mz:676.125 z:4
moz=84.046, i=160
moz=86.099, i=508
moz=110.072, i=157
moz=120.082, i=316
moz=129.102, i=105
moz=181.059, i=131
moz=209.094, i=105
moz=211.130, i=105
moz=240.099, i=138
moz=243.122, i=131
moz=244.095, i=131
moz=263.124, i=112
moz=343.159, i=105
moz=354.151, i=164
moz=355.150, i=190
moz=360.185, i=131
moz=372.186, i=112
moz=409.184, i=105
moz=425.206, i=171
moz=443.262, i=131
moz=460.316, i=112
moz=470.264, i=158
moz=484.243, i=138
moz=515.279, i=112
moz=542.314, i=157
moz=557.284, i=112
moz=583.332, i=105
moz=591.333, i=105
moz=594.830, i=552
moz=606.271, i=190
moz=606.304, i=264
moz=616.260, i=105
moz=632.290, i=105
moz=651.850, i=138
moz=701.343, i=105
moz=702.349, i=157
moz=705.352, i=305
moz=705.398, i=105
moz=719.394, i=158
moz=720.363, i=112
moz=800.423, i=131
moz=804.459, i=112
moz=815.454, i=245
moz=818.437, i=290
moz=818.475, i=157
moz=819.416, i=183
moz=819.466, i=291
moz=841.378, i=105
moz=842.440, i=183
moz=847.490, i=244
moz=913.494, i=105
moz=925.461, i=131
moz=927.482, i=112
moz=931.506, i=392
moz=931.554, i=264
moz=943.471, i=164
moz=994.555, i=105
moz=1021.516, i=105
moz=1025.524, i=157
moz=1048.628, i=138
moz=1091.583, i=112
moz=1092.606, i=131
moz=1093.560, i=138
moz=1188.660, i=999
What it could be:
  KDQVAYLIQQNVIPPFC(+57.02)NLLTVK - 90%
Mods: carbamidomethylation on C17
Matched intensity: 37%
Backbone bonds with an ion: 8 of 22
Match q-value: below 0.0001
Precursor neutral mass: 2700.471 Da
Order taken from the database: K1-Q3, V4-Y6, Q9-I13, F16-L19, L20-K23
Annotation: imm(L/I) 86.099 | imm(F) 120.082 | y(1)-H2O 129.102 | int. DQV 343.159 | b(3) 372.186 | y(4) 460.316 | y(10)^2 594.830 | b(6) 705.352 | b(7)-H2O 800.423 | b(7) 818.437 | b(8)-H2O 913.494 | b(8) 931.506 | y(8) 994.555 | y(9) 1091.583 | y(10) 1188.660

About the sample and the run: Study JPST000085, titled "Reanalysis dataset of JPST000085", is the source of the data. The material is from Homo sapiens. Conditions of this sample: strain: 585A1 induced pluripotent stem cell line; material: cells. Peptides were generated by digestion with trypsin. The measurements were made on TripleTOF 5600.